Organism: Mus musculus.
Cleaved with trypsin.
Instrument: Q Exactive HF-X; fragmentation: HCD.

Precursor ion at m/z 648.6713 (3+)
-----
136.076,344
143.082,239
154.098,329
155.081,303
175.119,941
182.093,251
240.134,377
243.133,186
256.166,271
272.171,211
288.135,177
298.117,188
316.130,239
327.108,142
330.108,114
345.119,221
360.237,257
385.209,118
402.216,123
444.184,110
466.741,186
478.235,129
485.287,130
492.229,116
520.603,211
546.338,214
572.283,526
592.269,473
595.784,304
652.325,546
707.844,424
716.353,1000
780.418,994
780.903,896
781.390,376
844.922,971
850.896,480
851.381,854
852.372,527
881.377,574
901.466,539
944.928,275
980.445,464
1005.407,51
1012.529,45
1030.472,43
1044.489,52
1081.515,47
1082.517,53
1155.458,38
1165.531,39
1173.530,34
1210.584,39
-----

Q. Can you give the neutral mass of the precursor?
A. M = (m/z − 1.00728) × 3 = 1942.992 Da.

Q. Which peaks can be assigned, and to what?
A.
y1	175.119
y7^2	466.741
y9^2	595.784
y10^2	652.325
y11^2	716.353
y13^2	844.922
y14^2	901.466
b2	143.082
b3	256.166
b4	385.209
b9	1012.529
y8-NH3	1044.489
y9-NH3	1173.530
y11-NH3^2	707.844

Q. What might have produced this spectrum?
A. AALEKQIEEVNEQMRR
Posterior probability: 0.99
Other candidates: none close

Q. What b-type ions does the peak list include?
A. b2, b3, b4 and b9.

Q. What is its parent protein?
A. DnaJ homolog subfamily C member 2 (Dnajc2, P54103), residues 409 to 424.

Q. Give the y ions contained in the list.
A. y1, y7, y9, y10, y11, y13 and y14.

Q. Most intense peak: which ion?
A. At m/z 716.353 the ion is y11^2, which denotes the last 11 residues (QIEEVNEQMRR), charge 2+.